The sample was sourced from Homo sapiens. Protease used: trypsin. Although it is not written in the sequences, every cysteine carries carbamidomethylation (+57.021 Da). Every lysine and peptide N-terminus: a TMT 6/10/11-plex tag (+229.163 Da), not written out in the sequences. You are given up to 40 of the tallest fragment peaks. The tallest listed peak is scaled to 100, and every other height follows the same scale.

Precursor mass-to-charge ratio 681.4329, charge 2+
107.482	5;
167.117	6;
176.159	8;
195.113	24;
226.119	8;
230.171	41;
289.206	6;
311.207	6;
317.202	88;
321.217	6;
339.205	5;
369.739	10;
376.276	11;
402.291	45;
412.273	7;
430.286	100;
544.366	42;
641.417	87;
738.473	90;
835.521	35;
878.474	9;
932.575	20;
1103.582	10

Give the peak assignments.
167.117 = internal-PP-28 | 195.113 = internal-PP | 230.171 = tag ion | 289.206 = a1 | 317.202 = b1 | 321.217 = y4(2+) | 369.739 = y5(2+) | 376.276 = y1 | 402.291 = a2 | 412.273 = b2-18 | 430.286 = b2 | 544.366 = y3 | 641.417 = y4 | 738.473 = y5 | 835.521 = y6 | 932.575 = y7

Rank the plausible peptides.
SLPPPPPAK
Match probability: 99%
Close rivals: none found